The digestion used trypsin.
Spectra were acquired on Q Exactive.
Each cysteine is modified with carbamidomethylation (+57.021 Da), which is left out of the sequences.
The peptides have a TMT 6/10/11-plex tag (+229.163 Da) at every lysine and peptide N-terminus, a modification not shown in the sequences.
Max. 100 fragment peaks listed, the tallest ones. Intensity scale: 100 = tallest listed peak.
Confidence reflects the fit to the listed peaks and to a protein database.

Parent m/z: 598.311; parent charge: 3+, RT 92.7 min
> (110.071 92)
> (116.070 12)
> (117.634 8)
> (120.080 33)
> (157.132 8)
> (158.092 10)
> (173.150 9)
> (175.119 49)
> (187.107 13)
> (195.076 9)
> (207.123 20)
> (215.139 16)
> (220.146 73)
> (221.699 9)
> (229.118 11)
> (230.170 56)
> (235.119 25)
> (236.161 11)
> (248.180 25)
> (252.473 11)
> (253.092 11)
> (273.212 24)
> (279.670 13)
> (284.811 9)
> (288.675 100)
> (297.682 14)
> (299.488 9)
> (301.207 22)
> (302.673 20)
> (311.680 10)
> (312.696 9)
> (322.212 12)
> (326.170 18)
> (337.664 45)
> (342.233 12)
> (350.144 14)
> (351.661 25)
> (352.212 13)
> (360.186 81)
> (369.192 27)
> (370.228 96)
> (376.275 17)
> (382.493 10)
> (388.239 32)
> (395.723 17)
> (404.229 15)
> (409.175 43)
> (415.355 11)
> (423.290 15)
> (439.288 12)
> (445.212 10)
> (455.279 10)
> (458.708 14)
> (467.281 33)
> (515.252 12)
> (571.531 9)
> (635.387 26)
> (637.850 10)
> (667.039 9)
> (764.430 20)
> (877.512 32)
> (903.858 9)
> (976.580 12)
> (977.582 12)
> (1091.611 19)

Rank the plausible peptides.
AS(ph)PHDVLETIFVR
How sure: 99%

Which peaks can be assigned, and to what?
m/z 110.071: imm. H
m/z 120.080: imm. F
m/z 158.092: y1-NH3
m/z 175.119: y1
m/z 207.123: internal PH-CO
m/z 215.139: internal TI
m/z 230.170: whole tag
m/z 235.119: internal PH
m/z 253.092: internal HD
m/z 273.212: a1
m/z 301.207: b1
m/z 302.673: b4-H3PO4^2+
m/z 350.144: internal PHD
m/z 351.661: b4^2+
m/z 360.186: b5-H3PO4^2+
m/z 370.228: b2-H3PO4
m/z 404.229: y3-NH3
m/z 409.175: b5^2+
m/z 458.708: b6^2+
m/z 467.281: b3-H3PO4
m/z 515.252: b7^2+
m/z 635.387: y5
m/z 637.850: b10-H3PO4^2+
m/z 764.430: y6
m/z 877.512: y7
m/z 976.580: y8
m/z 977.582: y8 13C
m/z 1091.611: y9

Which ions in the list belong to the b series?
b1, b4, b5, b6 and b7.

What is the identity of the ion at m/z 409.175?
m/z: 409.175 | Ion: b5^2+ | Description: the first 5 residues (ASPHD), charge 2+

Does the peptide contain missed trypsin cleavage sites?
No, none.